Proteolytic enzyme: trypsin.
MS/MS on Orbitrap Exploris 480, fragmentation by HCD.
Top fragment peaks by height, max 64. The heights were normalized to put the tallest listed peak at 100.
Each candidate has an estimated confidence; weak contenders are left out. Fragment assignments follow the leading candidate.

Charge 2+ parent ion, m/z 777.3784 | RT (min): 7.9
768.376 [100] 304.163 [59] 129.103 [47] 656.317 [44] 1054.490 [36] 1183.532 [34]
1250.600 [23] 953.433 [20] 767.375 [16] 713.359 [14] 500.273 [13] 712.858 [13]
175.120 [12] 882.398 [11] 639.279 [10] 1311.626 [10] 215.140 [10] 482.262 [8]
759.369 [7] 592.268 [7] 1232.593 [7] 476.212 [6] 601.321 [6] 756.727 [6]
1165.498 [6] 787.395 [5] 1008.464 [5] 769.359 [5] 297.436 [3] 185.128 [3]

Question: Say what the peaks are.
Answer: 175.12 y1 +R, 304.16 y2 +E, 476.21 y4 +GD, 639.28 y5 +Y, 767.38 y6 +K, 882.40 y7 +D, 953.43 y8 +A, 1054.49 y9 +T, 1183.53 y10 +E, 592.27 y10++, 1311.63 y11 +K, 656.32 y11++, 712.86 y12++ +L, 500.27 b4, 601.32 b5 +T, 787.40 b7 +AD, 1250.60 b11, 482.26 b4-H2O, 1232.59 b11-H2O, 215.14 a2, 768.38 prec-H2O++, 713.36 y12++ isotope

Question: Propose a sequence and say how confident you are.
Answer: ELKETADKYGDER (99%)